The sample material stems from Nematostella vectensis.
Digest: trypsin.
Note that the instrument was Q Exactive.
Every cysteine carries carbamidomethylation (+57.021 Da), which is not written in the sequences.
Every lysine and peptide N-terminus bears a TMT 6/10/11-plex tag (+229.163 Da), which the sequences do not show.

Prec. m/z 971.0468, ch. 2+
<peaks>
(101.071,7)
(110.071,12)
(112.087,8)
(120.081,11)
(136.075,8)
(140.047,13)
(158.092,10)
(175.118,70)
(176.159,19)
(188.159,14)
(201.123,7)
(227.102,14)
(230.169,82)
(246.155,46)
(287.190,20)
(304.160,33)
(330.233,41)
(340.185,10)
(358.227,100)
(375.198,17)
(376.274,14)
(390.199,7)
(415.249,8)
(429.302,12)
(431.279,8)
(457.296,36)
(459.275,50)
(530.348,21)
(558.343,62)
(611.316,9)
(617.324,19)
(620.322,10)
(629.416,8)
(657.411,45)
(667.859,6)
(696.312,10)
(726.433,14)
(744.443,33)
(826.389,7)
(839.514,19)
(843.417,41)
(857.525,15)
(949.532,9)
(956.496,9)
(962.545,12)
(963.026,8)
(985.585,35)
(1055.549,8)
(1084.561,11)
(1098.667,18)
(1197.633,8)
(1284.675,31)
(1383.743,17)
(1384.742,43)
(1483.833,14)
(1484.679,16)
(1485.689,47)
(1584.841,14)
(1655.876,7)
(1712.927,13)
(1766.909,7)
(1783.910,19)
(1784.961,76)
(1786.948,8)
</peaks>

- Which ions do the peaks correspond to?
  y1 +R at 175.12; y2 +A at 246.16; y3 +E at 375.20; y5 +LE at 617.32; y7 +PE at 843.42; y8 +I at 956.50; y9 +Q at 1084.56; y10 +I at 1197.63; y11 +S at 1284.68; y12 +V at 1383.74; b1 +G at 287.19; b2 +A at 358.23; b3 +T at 459.28; b4 +V at 558.34; b5 +V at 657.41; b6 +S at 744.44; b7 +I at 857.53; b8 +Q at 985.59; b9 +I at 1098.67; y1-NH3 at 158.09; y7-NH3 at 826.39; b6-H2O at 726.43; b7-H2O at 839.51; a2 at 330.23; a3 at 431.28; a4 at 530.35; a5 at 629.42; int(TV) at 201.12; int(PE) at 227.10; int(IPE) at 340.19; immonium Q at 101.07; immonium R-NH3 at 112.09; tag ion at 230.17

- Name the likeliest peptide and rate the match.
  GATVVSIQIPELEEAR, probability 0.99

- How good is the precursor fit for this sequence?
  The m/z should be 971.0463 in theory, so the error is +0.5 ppm.

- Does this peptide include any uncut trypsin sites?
  Zero missed sites.

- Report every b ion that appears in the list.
  b1, b2, b3, b4, b5, b6, b7, b8 and b9.